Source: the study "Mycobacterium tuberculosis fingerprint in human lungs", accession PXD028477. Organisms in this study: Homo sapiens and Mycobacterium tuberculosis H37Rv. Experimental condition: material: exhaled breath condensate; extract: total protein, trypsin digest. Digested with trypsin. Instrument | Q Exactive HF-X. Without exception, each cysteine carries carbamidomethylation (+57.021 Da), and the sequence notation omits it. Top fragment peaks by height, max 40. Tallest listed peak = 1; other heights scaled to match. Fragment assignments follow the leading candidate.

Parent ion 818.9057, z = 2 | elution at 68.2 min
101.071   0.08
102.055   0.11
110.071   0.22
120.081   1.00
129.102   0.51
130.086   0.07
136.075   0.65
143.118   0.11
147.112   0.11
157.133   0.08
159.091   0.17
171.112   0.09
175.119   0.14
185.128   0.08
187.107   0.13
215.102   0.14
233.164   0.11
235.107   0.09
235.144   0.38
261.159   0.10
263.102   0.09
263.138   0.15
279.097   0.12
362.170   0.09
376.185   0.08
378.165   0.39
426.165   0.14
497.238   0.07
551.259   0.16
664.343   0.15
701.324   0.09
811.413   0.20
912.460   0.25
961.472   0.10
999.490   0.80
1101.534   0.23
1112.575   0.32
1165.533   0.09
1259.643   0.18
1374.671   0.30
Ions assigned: imm. F 120.081 | imm. Y 136.075 | y1 175.119 | internal FL-28 233.164 | internal DF-28 235.107 | a2 235.144 | internal FL 261.159 | internal DF 263.102 | b2 263.138 | internal YD 279.097 | internal DFL 376.185 | b3 378.165 | internal YDF 426.165 | y5 551.259 | y6 664.343 | y7 811.413 | y8 912.460 | y9 999.490 | y10 1112.575 | y11 1259.643 | y12 1374.671
Suggested sequence: VYDFLSTFITSGMR
Conf.: 99%
Other possibilities: none in contention
Error: +0.1 ppm | Explained intensity: 69% | Bond coverage: 9 of 13 | From protein: Phospholipid transfer protein (PLTP, P55058) | Position in protein: 164-177 | Observed mass: 1635.797 Da | Order taken from the database: V1-Y2, T10-M13